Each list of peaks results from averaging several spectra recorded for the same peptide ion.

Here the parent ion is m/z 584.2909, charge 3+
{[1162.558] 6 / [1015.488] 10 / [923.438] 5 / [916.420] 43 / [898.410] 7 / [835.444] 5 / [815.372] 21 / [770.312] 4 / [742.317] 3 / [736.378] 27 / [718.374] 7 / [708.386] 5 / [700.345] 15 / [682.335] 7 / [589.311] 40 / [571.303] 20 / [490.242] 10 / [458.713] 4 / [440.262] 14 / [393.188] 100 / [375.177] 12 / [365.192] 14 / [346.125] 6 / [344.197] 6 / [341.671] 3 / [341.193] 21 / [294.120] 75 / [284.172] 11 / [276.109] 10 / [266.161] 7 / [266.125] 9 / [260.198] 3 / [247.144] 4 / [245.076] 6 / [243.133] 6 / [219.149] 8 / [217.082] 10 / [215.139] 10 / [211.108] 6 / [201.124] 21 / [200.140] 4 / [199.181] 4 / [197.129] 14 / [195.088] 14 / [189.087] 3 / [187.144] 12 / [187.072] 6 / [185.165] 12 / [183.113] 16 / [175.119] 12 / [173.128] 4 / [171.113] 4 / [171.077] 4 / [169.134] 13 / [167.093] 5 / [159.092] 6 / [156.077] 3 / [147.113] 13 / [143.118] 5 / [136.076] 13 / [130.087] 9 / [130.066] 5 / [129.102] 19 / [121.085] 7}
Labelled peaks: [(393.19, "b3"), (294.12, "b2"), (916.42, "y8"), (589.31, "b5"), (736.38, "b6"), (815.37, "y7"), (201.12, "internal VT"), (341.19, "y3"), (571.30, "y5"), (129.10, "y1-H2O"), (183.11, "internal VT-H2O"), (700.35, "y6"), (197.13, "internal VP"), (195.09, "internal GH"), (365.19, "a3"), (440.26, "y4"), (147.11, "y1"), (169.13, "internal VP-CO"), (375.18, "b3-H2O"), (284.17, "y2"), (490.24, "b4"), (1015.49, "y9"), (217.08, "internal TD"), (276.11, "b2-H2O"), (266.13, "a2"), (130.09, "y1-NH3"), (219.15, "internal VF-CO"), (718.37, "b6-H2O"), (266.16, "y2-H2O"), (682.34, "y6-H2O"), (898.41, "y8-H2O"), (245.08, "internal DE"), (1162.56, "y10"), (344.20, "internal PVF"), (346.13, "internal TDE"), (708.39, "a6"), (167.09, "internal GH-CO"), (835.44, "b7"), (458.71, "y8 2+"), (247.14, "internal VF"), (173.13, "internal VT-CO"), (189.09, "internal TD-CO"), (341.67, "y6-H2O 2+")]
Assignment: (+27.99)-QHVPVFVTDEMVGHK
Conf.: 0.99
Could also be: none close
Monoisotopic mass: 1749.8508 Da | Intensity explained: 83% | Species: Escherichia coli | Order taken from the database: Q1-H2

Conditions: Material from Escherichia coli was analysed. Ions fragmented via HCD.